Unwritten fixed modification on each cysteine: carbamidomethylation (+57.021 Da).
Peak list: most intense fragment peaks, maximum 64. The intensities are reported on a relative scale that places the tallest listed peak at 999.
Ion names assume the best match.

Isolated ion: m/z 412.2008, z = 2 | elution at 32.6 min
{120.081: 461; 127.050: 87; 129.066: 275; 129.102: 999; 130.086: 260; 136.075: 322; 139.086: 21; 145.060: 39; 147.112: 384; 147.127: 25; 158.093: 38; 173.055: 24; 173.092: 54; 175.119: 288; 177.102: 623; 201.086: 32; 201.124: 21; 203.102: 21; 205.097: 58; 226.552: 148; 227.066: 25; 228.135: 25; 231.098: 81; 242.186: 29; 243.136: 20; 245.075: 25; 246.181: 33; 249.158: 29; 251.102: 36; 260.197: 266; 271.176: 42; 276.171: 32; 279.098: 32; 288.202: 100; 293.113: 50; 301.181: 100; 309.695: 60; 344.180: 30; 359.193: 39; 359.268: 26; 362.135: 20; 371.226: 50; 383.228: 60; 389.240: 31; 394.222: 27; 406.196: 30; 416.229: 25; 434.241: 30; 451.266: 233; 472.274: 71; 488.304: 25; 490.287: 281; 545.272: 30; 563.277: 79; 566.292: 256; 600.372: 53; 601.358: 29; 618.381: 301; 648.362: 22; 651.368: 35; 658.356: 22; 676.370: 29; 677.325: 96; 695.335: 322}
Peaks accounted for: 175.119: y1+, 288.202: y2+, 451.266: y3+, 566.292: y4+, 695.335: y5+, 129.066: b2+, 158.093: y1-NH3+, 271.176: y2-NH3+, 434.241: y3-NH3+, 677.325: y5-H2O+, 136.075: immonium Y
Call: GAEDYLR
Confidence: 99%
Next best: n/a
Formula: C35H54N10O13; Calculated monoisotopic mass: 822.3872 Da; Mass error: -0.2 ppm; Explained intensity: 27%; Bond coverage: 5 of 6; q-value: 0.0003; Protein: Transcriptional regulator (Ferpe_0153, H9U9W3); Taxon: Fervidobacterium pennivorans; Neutral mass: 822.387 Da

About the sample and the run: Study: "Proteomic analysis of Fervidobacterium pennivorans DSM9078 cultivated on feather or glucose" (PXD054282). The sample was sourced from Fervidobacterium pennivorans DSM 9078. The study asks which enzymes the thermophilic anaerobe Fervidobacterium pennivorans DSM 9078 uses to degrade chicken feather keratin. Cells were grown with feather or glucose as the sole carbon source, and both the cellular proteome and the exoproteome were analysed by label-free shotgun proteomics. Sample details: strain: DSM 9078; genome: CP003260. The digest was prepared with trypsin. Measurements were performed with Orbitrap Exploris 480 as the instrument.